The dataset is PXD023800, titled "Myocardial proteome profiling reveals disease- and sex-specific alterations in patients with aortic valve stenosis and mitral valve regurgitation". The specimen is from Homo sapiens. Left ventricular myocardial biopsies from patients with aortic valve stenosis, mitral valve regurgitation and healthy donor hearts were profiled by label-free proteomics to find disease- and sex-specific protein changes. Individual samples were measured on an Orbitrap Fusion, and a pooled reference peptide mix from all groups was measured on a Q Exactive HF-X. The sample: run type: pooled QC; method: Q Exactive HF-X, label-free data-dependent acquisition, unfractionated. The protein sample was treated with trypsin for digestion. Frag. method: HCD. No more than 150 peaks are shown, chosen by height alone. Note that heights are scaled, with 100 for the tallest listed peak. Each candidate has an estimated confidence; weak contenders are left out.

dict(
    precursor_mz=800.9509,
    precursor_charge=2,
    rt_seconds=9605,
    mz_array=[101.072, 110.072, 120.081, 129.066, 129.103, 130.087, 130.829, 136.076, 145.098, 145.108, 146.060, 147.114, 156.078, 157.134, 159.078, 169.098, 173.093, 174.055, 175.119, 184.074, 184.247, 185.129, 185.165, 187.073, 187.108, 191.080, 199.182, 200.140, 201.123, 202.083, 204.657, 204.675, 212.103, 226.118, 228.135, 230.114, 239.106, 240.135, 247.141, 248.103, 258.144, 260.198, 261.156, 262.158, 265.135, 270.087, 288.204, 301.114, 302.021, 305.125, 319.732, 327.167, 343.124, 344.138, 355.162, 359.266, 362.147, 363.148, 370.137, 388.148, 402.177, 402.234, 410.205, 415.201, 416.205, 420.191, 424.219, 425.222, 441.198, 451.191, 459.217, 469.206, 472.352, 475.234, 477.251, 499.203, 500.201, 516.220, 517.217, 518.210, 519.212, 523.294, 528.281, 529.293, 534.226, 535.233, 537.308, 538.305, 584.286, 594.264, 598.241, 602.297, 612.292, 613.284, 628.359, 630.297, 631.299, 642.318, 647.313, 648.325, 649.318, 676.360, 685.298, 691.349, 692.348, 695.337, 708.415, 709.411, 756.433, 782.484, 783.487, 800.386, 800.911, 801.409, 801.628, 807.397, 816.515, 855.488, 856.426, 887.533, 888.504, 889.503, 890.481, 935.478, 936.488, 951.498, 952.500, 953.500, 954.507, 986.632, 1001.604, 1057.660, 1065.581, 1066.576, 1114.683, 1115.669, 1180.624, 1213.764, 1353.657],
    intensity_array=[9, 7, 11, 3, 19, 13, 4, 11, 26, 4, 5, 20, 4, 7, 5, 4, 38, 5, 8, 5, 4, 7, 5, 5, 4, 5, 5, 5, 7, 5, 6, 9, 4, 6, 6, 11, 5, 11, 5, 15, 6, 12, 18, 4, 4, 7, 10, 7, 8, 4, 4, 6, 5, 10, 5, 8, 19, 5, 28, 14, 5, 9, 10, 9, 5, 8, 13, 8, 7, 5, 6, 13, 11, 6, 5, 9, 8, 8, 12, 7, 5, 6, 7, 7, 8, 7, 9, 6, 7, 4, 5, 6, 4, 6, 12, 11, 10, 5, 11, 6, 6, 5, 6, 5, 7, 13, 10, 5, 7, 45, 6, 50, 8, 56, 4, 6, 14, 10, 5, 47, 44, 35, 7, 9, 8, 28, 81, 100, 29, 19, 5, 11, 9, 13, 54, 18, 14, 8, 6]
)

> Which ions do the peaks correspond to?
y1 +K 147.114
y2 +I 260.198
y3 +V 359.266
y4 +L 472.352
y8 816.515
y10 +VA 986.632
y11 +A 1057.660
y12 +G 1114.683
y13 +V 1213.764
b2 +AD 187.073
b3 +N 301.114
b4 +S 388.148
y1-H2O 129.103
y1-NH3 130.087
y16-H2O++ 756.433
b4-H2O 370.137
b5-H2O 469.206
b7-NH3 598.241
a2 159.078

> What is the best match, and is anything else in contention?
ADNSVGAVASSAVLVIK, confident, 99%

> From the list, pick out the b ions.
b2, b3 and b4.